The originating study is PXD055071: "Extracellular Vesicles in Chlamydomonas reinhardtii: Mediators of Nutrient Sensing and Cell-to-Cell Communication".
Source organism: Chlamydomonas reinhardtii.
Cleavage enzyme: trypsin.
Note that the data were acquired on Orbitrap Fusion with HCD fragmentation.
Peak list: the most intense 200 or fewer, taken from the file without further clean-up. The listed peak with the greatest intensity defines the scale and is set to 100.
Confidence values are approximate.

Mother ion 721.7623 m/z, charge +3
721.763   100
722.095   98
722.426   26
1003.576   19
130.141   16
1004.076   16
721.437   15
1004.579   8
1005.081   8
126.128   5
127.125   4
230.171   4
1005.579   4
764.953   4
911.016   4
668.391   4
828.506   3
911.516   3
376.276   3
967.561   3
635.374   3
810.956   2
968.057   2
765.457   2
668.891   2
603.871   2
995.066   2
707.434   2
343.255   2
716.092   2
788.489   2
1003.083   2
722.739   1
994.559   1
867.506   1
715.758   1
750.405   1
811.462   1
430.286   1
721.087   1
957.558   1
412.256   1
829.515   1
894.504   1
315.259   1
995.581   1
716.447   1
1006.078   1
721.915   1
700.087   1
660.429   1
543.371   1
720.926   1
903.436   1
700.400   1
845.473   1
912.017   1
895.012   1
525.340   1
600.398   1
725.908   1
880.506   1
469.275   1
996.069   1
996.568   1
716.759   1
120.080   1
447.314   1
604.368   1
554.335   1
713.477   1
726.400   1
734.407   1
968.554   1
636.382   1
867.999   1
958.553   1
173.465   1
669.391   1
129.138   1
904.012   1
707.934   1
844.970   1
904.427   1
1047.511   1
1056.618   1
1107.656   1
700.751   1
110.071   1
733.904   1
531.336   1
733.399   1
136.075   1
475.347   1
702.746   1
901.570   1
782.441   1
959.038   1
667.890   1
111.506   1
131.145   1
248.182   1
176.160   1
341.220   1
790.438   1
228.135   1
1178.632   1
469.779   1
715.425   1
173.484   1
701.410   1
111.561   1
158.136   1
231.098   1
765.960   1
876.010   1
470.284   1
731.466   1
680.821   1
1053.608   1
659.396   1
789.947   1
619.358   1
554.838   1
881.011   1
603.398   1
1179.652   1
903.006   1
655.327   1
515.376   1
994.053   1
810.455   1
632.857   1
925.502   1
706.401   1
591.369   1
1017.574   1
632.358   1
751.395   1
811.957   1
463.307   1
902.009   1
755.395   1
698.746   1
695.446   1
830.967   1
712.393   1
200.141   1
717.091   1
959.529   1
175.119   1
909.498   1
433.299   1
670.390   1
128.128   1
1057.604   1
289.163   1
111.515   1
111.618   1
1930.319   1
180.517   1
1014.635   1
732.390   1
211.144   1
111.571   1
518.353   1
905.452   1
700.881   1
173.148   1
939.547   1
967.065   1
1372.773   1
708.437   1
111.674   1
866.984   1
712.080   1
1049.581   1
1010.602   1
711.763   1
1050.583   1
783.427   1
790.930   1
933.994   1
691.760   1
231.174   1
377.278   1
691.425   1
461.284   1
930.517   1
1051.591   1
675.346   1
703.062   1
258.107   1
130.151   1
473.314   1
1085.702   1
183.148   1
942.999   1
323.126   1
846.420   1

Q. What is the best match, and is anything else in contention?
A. [+229.1629]-LSLGIDEVK[+229.1629]DC[+57.0215]VK[+229.1629] (firm)

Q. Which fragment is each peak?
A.
- precursor 3+, 721.763
- precursor 3+ isotope, 722.095
- precursor 3+ 2nd isotope, 722.426
- reporter, 130.141
- reporter, 126.128
- reporter, 127.125
- cleaved tag, 230.171
- b10 2+, 764.953
- y12 2+, 911.016
- y7 2+, 668.391
- b6, 828.506
- y12 2+ isotope, 911.516
- y1, 376.276
- y3, 635.374
- y10 2+, 810.956
- b10 2+ isotope, 765.457
- y7 2+ isotope, 668.891
- y6 2+, 603.871
- b9 2+, 707.434
- b1, 343.255
- precursor-H2O 3+ isotope, 716.092
- y11 2+, 867.506
- precursor-H2O 3+, 715.758
- y4, 750.405
- y10 2+ isotope, 811.462
- b2, 430.286
- b7, 957.558
- b6 isotope, 829.515
- b12 2+, 894.504
- a1, 315.259
- b3, 543.371
- b11 2+ isotope, 845.473
- y12 2+ 2nd isotope, 912.017
- b12 2+ isotope, 895.012
- b4, 600.398
- y8 2+, 725.908
- y6 2+ isotope, 604.368
- y5 2+, 554.335
- b5, 713.477
- y3 isotope, 636.382
- b7 isotope, 958.553
- y7 2+ 2nd isotope, 669.391
- reporter, 129.138
- b9 2+ isotope, 707.934
- b11 2+, 844.970
- b8, 1056.618
- y5, 1107.656
- y2, 475.347
- y9 2+, 782.441
- reporter, 131.145
- int. DEVK[+229.1629], 701.410
- b10 2+ 2nd isotope, 765.960
- y5 2+ isotope, 554.838
- a3, 515.376
- y10 2+ 2nd isotope, 811.957
- y12-H2O 2+, 902.009
- reporter, 128.128
- y4-H2O, 732.390
- b7-H2O, 939.547
- b9 2+ 2nd isotope, 708.437
- cleaved tag isotope, 231.174
- y1 isotope, 377.278

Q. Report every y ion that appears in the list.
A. y1, y2, y3, y4, y5, y6, y7, y8, y9, y10, y11 and y12.

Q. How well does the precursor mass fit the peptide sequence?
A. The calculated m/z equals 721.7603; accordingly, the error equals +2.8 ppm.

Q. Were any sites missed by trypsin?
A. 1, namely after K9.